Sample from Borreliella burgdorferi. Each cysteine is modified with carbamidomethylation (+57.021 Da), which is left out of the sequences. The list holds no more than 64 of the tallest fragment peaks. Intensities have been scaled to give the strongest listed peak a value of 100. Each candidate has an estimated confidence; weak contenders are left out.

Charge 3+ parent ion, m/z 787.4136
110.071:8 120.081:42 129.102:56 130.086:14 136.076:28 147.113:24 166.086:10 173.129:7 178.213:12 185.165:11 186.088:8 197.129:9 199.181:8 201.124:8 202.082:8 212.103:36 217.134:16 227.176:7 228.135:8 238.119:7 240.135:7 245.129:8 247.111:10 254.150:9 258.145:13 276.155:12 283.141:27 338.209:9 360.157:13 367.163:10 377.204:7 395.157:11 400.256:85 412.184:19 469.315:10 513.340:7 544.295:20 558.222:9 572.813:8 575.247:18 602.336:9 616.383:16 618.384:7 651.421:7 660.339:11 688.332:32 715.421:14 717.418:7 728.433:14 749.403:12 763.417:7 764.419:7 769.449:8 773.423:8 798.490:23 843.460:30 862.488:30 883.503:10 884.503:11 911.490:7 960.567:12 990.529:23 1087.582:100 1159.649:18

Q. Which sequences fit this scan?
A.
* VM(+15.99)KGGIIFPNAEPFDTNIPGVK 99%

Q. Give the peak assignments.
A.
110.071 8 unassigned
120.081 42 imm. F
129.102 56 y1-H2O
130.086 14 y1-NH3
136.076 28 unassigned
147.113 24 y1
166.086 10 unassigned
173.129 7 unassigned
178.213 12 unassigned
185.165 11 unassigned
186.088 8 int. NA
197.129 9 unassigned
199.181 8 int. II-CO
201.124 8 unassigned
202.082 8 unassigned
212.103 36 int. PN
217.134 16 unassigned
227.176 7 int. II
228.135 8 int. NI
238.119 7 unassigned
240.135 7 unassigned
245.129 8 b5²⁺
247.111 10 b2
254.150 9 int. PGV
258.145 13 unassigned
276.155 12 unassigned
283.141 27 int. PNA
338.209 9 unassigned
360.157 13 int. PFD
367.163 10 unassigned
377.204 7 unassigned
395.157 11 unassigned
400.256 85 y4
412.184 19 int. PNAE
469.315 10 unassigned
513.340 7 y5
544.295 20 y10²⁺
558.222 9 unassigned
572.813 8 b11²⁺
575.247 18 int. PFDTN
602.336 9 b6
616.383 16 unassigned
618.384 7 unassigned
651.421 7 b7-CH4SO
660.339 11 unassigned
688.332 32 int. PFDTNI
715.421 14 b7
717.418 7 unassigned
728.433 14 y7
749.403 12 unassigned
763.417 7 unassigned
764.419 7 unassigned
769.449 8 unassigned
773.423 8 unassigned
798.490 23 b8-CH4SO
843.460 30 y8
862.488 30 b8
883.503 10 unassigned
884.503 11 unassigned
911.490 7 unassigned
960.567 12 unassigned
990.529 23 y9
1087.582 100 y10
1159.649 18 unassigned